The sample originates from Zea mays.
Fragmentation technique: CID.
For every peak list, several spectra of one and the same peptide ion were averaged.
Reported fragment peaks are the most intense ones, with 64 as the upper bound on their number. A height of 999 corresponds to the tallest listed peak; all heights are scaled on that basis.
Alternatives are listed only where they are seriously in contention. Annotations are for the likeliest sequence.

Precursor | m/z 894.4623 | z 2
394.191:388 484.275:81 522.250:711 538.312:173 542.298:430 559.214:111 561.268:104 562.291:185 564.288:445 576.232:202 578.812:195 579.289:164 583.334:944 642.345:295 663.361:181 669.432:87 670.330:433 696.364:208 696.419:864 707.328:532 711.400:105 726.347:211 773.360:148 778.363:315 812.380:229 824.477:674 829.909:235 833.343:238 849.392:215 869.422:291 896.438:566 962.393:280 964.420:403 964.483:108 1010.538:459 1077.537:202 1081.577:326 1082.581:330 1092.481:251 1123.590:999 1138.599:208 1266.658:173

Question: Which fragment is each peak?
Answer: 394.191 y3 +FDL; 522.250 y4 +Q; 707.328 y6 +GQ; 778.363 y7 +A; 849.392 y8 +A; 964.420 y9 +D; 1092.481 y10 +Q; 583.334 b6; 696.419 b7 +L; 824.477 b8 +Q; 1010.538 b10 +DA; 1081.577 b11 +A; 1138.599 b12 +G; 1266.658 b13 +Q; 1082.581 b11 isotope

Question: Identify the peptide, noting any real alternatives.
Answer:
1. IVADALLQDAAGQQFDL (99%)